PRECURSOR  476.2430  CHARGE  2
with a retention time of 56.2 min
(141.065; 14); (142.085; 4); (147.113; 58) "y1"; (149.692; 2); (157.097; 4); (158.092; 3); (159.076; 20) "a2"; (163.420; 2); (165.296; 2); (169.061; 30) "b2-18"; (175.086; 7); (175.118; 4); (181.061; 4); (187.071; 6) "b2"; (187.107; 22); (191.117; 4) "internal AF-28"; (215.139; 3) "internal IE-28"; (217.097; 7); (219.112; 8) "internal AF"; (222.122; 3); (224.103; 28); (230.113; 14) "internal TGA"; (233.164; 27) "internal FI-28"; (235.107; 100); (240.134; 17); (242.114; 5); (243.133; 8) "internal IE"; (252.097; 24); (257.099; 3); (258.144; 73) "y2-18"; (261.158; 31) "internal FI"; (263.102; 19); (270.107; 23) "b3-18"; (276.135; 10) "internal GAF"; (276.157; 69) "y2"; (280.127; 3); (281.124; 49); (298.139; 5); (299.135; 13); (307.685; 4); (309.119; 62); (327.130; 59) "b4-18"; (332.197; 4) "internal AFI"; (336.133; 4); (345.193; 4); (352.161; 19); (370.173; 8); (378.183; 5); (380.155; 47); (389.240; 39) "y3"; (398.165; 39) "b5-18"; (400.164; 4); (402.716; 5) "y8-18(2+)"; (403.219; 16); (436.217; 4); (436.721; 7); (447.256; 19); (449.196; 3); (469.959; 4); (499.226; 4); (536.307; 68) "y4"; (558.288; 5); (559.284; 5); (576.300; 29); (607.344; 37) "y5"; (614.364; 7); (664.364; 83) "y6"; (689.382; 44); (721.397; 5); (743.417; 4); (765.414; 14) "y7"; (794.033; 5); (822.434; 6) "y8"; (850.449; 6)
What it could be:
1) EGTGAFIEK (very high, 99%)
Calculated monoisotopic mass: 950.4709 Da | Mass error: +0.6 ppm | Share of listed intensity explained: 52% | Cleavages seen: 8 of 8 | Residues the ladder does not order: none

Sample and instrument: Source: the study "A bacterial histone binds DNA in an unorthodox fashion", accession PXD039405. Experimental condition: organism: Bdellovibrio bacteriovorus; material: cells; extract: whole cell extract; method: Q Exactive, HCD, 120 min gradient. Digestion protease: trypsin. Method used for fragmentation: HCD.